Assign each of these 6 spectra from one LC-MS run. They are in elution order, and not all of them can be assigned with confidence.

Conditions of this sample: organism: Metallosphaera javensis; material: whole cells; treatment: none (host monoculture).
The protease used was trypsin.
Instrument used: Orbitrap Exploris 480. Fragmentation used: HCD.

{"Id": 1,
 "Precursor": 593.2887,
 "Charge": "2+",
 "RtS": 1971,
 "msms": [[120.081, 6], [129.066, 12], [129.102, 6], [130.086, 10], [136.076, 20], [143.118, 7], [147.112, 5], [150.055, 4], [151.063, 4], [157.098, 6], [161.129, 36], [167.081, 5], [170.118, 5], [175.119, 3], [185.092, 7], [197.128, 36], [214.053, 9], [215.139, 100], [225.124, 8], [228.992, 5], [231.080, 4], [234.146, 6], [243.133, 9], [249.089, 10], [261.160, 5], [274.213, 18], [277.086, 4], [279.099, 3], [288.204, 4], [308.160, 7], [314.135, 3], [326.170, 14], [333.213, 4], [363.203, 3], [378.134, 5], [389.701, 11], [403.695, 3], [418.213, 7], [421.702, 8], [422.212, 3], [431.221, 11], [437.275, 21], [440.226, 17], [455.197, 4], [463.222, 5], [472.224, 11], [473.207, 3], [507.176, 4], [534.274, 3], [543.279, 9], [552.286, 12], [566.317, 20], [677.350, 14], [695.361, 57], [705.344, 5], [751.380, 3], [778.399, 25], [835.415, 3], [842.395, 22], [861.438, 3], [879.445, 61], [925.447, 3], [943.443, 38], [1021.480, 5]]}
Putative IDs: no reliable match

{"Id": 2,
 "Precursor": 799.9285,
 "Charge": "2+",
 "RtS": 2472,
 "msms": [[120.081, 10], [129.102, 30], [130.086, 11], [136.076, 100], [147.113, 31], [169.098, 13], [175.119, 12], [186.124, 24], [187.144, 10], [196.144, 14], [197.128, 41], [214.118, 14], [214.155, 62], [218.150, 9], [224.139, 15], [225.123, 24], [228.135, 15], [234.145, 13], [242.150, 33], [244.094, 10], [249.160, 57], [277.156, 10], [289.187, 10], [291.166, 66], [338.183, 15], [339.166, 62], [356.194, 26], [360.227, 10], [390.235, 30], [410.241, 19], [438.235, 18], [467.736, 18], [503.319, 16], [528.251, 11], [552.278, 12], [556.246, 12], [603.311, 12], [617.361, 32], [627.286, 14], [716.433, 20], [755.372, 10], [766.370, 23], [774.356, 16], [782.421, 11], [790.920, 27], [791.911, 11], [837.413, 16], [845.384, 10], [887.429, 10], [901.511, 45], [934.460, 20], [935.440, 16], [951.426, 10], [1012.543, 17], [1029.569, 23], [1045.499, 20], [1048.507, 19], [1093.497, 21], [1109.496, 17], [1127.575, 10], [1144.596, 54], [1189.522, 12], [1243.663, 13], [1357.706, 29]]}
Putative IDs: {"QLNVDQGQVNLVGSK": "99%"}
Intensity explained: 57%; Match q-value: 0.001; Residues whose order the peaks leave open: Q1-L2
Peak annotations: 129.102 is y1-H2O | 130.086 is y1-NH3 | 147.113 is y1 | 186.124 is internal NV-CO | 214.118 is internal NV | 214.155 is a2 | 224.139 is b2-H2O | 225.123 is b2-NH3 | 228.135 is internal LN | 234.145 is y2 | 242.150 is b2 | 244.094 is internal DQ | 291.166 is y3 | 338.183 is b3-H2O | 339.166 is b3-NH3 | 356.194 is b3 | 390.235 is y4 | 438.235 is b4-NH3 | 503.319 is y5 | 552.278 is b5-H2O | 617.361 is y6 | 716.433 is y7 | 755.372 is b7 | 790.920 is parent-H2O²⁺ | 901.511 is y9 | 1012.543 is y10-NH3 | 1029.569 is y10 | 1127.575 is y11-NH3 | 1144.596 is y11 | 1243.663 is y12 | 1357.706 is y13

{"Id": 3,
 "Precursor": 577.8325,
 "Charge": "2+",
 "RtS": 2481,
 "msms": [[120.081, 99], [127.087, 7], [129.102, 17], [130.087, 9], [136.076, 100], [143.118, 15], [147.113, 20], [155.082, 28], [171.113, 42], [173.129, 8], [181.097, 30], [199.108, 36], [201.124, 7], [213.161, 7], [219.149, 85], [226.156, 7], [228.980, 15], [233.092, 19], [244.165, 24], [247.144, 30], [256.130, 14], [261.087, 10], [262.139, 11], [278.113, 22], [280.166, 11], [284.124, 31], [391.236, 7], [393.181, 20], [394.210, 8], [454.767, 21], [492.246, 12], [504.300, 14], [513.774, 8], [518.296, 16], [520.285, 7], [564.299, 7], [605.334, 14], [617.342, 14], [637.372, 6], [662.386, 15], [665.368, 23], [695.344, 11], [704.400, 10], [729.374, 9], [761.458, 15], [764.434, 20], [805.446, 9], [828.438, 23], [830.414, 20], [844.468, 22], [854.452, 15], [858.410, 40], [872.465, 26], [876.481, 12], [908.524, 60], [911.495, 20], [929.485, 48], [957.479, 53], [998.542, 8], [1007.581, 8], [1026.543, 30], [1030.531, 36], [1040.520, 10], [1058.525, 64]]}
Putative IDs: {"FVFVK(me)EFPK": "85%"}
Intensity explained: 34%; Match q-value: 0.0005; Residues whose order the peaks leave open: none
Peak annotations: 120.081 is imm F | 129.102 is y1-H2O | 130.087 is y1-NH3 | 147.113 is y1 | 219.149 is a2 | 226.156 is y2-H2O | 244.165 is y2 | 247.144 is b2 | 391.236 is y3 | 394.210 is b3 | 454.767 is y7²⁺ | 504.300 is y8²⁺ | 518.296 is internal FVK(me)E | 520.285 is y4 | 662.386 is y5 | 761.458 is y6 | 764.434 is b6 | 908.524 is y7 | 911.495 is b7 | 1007.581 is y8

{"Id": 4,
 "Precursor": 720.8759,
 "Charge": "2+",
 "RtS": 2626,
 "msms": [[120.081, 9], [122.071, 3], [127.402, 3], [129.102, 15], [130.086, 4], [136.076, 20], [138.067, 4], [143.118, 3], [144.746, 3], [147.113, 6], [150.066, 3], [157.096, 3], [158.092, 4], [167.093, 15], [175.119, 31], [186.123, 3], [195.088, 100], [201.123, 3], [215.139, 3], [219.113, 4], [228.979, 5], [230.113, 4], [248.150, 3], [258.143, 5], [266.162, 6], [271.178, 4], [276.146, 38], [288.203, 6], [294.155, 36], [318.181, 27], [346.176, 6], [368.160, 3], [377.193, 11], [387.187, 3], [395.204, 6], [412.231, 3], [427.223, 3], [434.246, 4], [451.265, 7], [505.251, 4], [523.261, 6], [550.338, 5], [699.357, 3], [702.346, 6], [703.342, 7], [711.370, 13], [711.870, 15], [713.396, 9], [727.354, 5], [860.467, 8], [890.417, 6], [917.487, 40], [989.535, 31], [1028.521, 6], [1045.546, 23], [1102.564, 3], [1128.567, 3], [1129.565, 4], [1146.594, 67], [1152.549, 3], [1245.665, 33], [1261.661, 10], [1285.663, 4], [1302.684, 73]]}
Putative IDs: {"HGVTQGFYVYLR as its M+1 isotope": "99%"}
Intensity explained: 81%; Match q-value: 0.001; Residues whose order the peaks leave open: none
Peak annotations: 120.081 is imm F | 129.102 is internal GV-CO | 136.076 is imm Y | 157.096 is internal GV | 158.092 is y1-NH3 | 167.093 is a2 | 175.119 is y1 | 195.088 is b2 | 201.123 is internal VT | 230.113 is internal TQ | 258.143 is internal GVT | 266.162 is a3 | 271.178 is y2-NH3 | 276.146 is b3-H2O | 288.203 is y2 | 294.155 is b3 | 368.160 is internal GFY | 377.193 is b4-H2O | 395.204 is b4 | 451.265 is y3 | 505.251 is b5-H2O | 523.261 is b5 | 550.338 is y4 | 699.357 is a7 | 711.370 is parent-H2O²⁺ | 711.870 is parent-H2O²⁺ 13C | 713.396 is y5 | 727.354 is b7 | 860.467 is y6 | 890.417 is b8 | 917.487 is y7 | 1028.521 is y8-NH3 | 1045.546 is y8 | 1129.565 is y9-NH3 | 1146.594 is y9 | 1152.549 is b10 | 1245.665 is y10 | 1285.663 is y11-NH3 | 1302.684 is y11

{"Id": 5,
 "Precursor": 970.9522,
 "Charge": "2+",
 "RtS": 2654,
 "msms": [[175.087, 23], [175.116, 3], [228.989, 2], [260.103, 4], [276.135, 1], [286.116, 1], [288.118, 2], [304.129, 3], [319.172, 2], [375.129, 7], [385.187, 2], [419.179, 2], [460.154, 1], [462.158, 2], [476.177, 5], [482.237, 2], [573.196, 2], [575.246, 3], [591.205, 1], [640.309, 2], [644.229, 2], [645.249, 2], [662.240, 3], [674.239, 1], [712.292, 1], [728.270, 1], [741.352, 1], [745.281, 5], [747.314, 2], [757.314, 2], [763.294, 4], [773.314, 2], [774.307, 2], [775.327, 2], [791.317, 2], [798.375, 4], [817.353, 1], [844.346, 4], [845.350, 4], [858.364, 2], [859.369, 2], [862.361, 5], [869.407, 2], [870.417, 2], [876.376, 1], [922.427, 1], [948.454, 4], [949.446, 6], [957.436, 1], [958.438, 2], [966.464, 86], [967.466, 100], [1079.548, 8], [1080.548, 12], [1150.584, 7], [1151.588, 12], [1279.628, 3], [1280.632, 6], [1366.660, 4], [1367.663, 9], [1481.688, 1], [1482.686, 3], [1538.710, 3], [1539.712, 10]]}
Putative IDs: {"VTW(ox)GDSEAIPAGTGTYGSR": "70%"}
Peak annotations: 175.116 is y1 | 288.118 is internal SEA | 319.172 is y3 | 375.129 is internal W(ox)GD | 385.187 is b3-H2O | 476.177 is internal TW(ox)GD | 482.237 is y4 | 575.246 is b5 | 640.309 is y6 | 741.352 is y7 | 773.314 is b7-H2O | 791.317 is b7 | 798.375 is y8 | 844.346 is b8-H2O | 862.361 is b8 | 869.407 is y9 | 870.417 is y9 13C | 948.454 is y10-H2O | 949.446 is y10-NH3 | 957.436 is b9-H2O | 966.464 is y10 | 967.466 is y10 13C | 1079.548 is y11 | 1150.584 is y12 | 1279.628 is y13 | 1366.660 is y14 | 1481.688 is y15 | 1538.710 is y16

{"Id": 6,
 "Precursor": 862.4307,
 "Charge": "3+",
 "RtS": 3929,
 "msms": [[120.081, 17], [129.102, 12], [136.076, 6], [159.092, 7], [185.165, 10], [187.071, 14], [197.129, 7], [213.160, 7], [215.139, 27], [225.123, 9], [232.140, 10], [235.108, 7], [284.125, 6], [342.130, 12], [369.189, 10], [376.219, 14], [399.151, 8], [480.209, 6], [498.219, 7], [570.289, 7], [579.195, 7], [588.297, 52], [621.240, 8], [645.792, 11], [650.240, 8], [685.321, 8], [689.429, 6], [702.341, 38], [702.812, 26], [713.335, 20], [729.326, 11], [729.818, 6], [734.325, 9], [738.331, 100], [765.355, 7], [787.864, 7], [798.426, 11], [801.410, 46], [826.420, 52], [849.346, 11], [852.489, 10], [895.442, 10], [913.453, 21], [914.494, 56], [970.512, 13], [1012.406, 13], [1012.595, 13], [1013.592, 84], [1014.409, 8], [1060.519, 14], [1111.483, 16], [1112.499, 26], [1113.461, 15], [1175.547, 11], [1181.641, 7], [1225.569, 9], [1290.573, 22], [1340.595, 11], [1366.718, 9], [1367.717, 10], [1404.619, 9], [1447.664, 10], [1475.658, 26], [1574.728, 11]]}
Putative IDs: {"ELGEDTPFN(deam)TLNASEIYSVDLKK as its M+1 isotope": "40%", "ELGEDTPFNTLN(deam)ASEIYSVDLKK as its M+1 isotope": "20%"}
Peak annotations for the leading candidate: 120.081 is imm F | 129.102 is y1-H2O | 136.076 is imm Y | 215.139 is a2 | 225.123 is b2-H2O | 689.429 is y6 | 852.489 is y7 | 913.453 is y16-NH3²⁺ | 970.512 is y17²⁺ | 1181.641 is y10 | 1366.718 is y12 | 1367.717 is y12 13C